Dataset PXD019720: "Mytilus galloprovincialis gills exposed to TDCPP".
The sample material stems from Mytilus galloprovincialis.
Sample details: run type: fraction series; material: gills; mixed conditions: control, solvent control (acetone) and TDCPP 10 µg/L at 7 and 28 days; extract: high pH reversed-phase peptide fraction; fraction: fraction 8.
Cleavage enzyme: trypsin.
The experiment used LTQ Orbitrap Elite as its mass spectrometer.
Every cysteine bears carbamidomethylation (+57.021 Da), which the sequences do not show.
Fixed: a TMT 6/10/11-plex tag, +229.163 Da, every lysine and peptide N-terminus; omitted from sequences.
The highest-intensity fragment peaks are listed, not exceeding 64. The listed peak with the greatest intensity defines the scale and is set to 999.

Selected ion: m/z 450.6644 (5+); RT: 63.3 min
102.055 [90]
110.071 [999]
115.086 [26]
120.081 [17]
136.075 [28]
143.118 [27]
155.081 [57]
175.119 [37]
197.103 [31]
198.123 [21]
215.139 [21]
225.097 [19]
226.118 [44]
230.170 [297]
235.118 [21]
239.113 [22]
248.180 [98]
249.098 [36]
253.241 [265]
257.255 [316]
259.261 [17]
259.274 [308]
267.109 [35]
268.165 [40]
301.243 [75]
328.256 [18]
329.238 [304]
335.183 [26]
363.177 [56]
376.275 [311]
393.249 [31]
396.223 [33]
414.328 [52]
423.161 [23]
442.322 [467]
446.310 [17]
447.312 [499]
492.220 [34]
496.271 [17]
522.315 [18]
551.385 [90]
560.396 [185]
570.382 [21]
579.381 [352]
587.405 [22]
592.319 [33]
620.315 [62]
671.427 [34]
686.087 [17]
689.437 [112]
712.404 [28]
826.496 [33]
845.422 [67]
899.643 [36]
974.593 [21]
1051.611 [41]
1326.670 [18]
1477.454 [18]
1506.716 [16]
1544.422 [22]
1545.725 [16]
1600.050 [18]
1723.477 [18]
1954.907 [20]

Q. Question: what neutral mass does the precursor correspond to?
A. Subtract 1.00728 from the m/z and multiply the result by 5: 2248.286 Da.

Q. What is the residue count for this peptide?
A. Residue count: 16.

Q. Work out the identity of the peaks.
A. 102.055 is imm E; 110.071 is imm H; 155.081 is internal PG; 197.103 is internal SH-CO; 198.123 is internal PQ-CO; 225.097 is internal SH; 226.118 is internal PQ; 230.170 is whole tag; 235.118 is internal HP; 239.113 is internal HE-CO; 249.098 is internal HE-H2O; 267.109 is internal HE; 268.165 is internal PGL; 301.243 is a1; 329.238 is b1; 363.177 is internal HPQ; 376.275 is y1; 396.223 is internal PGLQ; 414.328 is a2; 442.322 is b2; 447.312 is y2; 492.220 is internal PQHE; 522.315 is b8-H2O²⁺; 551.385 is a3; 560.396 is y3; 579.381 is b3; 620.315 is internal PGLQSH; 671.427 is y4-H2O; 689.437 is y4; 712.404 is b11²⁺; 826.496 is y5; 974.593 is b7; 1051.611 is y7

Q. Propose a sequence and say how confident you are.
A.
* VIHPGLQSHPQHELAK: 99%

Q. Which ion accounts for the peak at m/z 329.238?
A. m/z 329.238 is identified as b1, representing the first residue (V), charge 1+.